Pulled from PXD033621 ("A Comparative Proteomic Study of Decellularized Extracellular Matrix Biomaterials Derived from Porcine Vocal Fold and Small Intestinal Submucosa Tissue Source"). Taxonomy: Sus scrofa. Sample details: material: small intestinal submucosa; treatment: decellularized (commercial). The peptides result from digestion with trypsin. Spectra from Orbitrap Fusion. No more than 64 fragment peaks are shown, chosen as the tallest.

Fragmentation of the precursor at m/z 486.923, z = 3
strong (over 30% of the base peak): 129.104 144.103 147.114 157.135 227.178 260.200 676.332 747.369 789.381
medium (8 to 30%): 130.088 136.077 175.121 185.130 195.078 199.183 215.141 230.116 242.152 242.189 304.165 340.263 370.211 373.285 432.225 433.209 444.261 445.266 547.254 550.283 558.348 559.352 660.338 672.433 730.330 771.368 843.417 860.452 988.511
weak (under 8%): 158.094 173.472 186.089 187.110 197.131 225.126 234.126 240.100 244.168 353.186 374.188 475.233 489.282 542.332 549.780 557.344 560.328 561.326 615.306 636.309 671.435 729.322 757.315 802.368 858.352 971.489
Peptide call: TQLQQIAGK[+58.0055]EER, probability 75%
Fragment matches:
mz,ion
158.094,y1-NH3
175.121,y1
230.116,b2
242.152,internal IAG
304.165,y2
370.211,internal QLQ
374.188,y6^2
433.209,y3
549.780,y9-H2O^2
550.283,y9-NH3^2
676.332,y5
747.369,y6
843.417,y7-NH3
860.452,y7
971.489,y8-NH3
988.511,y8